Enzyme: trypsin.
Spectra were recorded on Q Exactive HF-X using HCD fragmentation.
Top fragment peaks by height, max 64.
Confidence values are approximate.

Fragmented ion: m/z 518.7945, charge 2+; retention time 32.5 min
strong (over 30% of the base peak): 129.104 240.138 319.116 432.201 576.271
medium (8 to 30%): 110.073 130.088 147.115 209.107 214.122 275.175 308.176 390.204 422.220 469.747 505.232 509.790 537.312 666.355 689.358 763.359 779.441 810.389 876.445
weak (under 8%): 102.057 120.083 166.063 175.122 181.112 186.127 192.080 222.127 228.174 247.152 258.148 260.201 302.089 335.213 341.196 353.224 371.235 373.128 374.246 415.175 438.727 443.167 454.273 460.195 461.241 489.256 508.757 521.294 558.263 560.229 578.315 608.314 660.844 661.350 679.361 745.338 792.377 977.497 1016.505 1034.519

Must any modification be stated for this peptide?
No, none to report.

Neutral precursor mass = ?
The m/z less the proton mass (1.00728), all multiplied by 2, is 1035.574 Da.

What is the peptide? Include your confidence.
EKIEYNLK
ID confidence: 99%

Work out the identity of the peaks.
129.10: y1-H2O, 240.14: b2-H2O, 779.44: y6, 666.36: y5, 147.12: y1, 509.79: p-H2O 2+, 537.31: y4, 130.09: y1-NH3, 353.22: b3-H2O, 454.27: y7 2+, 371.24: b3, 258.15: b2, 374.25: y3, 260.20: y2, 102.06: a1